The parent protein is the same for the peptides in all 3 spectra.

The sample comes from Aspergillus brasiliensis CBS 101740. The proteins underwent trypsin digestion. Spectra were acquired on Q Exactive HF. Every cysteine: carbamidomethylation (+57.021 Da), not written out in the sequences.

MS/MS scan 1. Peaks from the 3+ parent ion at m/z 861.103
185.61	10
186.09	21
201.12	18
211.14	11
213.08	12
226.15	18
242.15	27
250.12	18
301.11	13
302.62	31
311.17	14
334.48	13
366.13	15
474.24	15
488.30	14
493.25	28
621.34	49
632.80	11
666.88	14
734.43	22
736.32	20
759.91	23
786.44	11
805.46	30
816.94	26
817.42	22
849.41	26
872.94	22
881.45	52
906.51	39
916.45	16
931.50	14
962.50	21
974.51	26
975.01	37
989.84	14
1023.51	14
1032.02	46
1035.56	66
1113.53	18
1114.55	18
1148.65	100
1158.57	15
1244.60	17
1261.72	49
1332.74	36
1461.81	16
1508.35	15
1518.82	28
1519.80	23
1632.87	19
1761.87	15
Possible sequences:
#1 AVANYDSVENGEAIIETAIKNFGR: almost certain
Annotation: AN internal = 186.09; b3 = 242.15; ENG internal = 301.11; y5(2+) = 311.17; YDS internal = 366.13; y4 = 493.25; y5 = 621.34; y12(2+) = 666.88; y6 = 734.43; y14(2+) = 759.91; y7 = 805.46; y15(2+) = 816.94; y16-NH3(2+) = 872.94; y16(2+) = 881.45; y8 = 906.51; y18(2+) = 974.51; y18(2+) isotope = 975.01; y19-NH3(2+) = 1023.51; y19(2+) = 1032.02; y9 = 1035.56; y20(2+) = 1113.53; y10 = 1148.65; y11 = 1261.72; y12 = 1332.74; y13 = 1461.81; y14 = 1518.82; y15 = 1632.87; y16 = 1761.87

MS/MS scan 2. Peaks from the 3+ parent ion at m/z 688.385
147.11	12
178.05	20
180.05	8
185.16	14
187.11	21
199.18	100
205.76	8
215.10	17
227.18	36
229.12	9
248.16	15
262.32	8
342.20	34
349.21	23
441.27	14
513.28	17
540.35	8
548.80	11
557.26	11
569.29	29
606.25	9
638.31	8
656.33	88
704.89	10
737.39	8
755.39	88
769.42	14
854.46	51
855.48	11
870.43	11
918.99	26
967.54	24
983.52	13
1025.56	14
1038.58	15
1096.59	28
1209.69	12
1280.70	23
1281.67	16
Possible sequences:
#1 LIDVVDKGNAALVVSGYTTK: almost certain
Annotation: y1 = 147.11; VS internal = 187.11; a2 = 199.18; DV internal = 215.10; b2 = 227.18; y2 = 248.16; b3 = 342.20; y3 = 349.21; b4 = 441.27; b10(2+) = 513.28; b5 = 540.35; b11(2+) = 548.80; y5 = 569.29; y6-H2O = 638.31; y6 = 656.33; y14(2+) = 704.89; y7-H2O = 737.39; y7 = 755.39; y8 = 854.46; y18(2+) = 918.99; y9 = 967.54; b10 = 1025.56; y10 = 1038.58; b11 = 1096.59; b12 = 1209.69; y13 = 1280.70

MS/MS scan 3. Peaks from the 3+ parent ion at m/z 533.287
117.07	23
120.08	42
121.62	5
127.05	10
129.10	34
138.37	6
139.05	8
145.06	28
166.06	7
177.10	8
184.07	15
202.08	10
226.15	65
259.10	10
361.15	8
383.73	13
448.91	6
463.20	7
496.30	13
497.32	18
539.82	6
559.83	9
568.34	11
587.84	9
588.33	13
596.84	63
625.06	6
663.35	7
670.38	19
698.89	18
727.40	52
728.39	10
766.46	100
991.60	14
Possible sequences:
#1 GSGGFGGSPKPTAPRPK: almost certain
Annotation: a2 = 117.07; imm F = 120.08; b2-H2O = 127.05; y1-H2O = 129.10; b2 = 145.06; b3-H2O = 184.07; b3 = 202.08; y2-H2O = 226.15; b4 = 259.10; y7(2+) = 383.73; b6 = 463.20; y9(2+) = 496.30; y4 = 497.32; y10(2+) = 539.82; y11-NH3(2+) = 559.83; y11(2+) = 568.34; y12-H2O(2+) = 587.84; y12-NH3(2+) = 588.33; y12(2+) = 596.84; y13(2+) = 670.38; y14(2+) = 698.89; y15(2+) = 727.40; y7 = 766.46; y9 = 991.60

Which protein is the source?
Peroxisomal hydratase-dehydrogenase-epimerase (ASPBRDRAFT_36029, A0A1L9UYQ0).

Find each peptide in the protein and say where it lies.
AVANYDSVENGEAIIETAIKNFGR (68-91), LIDVVDKGNAALVVSGYTTK (715-734), GSGGFGGSPKPTAPRPK (753-769).

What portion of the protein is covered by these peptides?
That is 61 of 901 residues, so 7%.